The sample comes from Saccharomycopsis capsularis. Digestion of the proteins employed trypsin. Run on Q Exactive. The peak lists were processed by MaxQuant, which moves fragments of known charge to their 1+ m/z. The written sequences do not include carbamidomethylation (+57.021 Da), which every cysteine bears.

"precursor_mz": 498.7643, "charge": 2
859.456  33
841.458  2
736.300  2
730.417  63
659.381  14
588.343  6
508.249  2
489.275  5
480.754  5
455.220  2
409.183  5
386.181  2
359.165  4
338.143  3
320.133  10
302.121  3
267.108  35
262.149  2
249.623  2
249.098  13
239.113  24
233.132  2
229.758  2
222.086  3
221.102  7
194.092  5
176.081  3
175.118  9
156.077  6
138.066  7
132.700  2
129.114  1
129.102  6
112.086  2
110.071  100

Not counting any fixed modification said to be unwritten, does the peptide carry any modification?
The answer is no.

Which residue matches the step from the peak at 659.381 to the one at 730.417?
Taking the difference yields 71.036, in agreement with alanine (A), residue mass 71.037.

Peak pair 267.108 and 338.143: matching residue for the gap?
The spacing of 71.035 matches alanine (A), whose residue mass is 71.037.

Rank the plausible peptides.
HEAAVLNSR
P(correct): 99%

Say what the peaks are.
110.07	immonium H
112.09	immonium R-NH3
129.11	immonium R
175.12	y1
239.11	a2
249.10	b2-H2O
262.15	y2
267.11	b2
320.13	b3-H2O
338.14	b3
359.17	y3-NH3
409.18	b4
489.28	y4
508.25	b5
588.34	y5
659.38	y6
730.42	y7
841.46	y8-H2O
859.46	y8

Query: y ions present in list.
y1, y2, y4, y5, y6, y7 and y8.

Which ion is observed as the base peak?
The ion immonium H accounts for m/z 110.071: the immonium ion of histidine.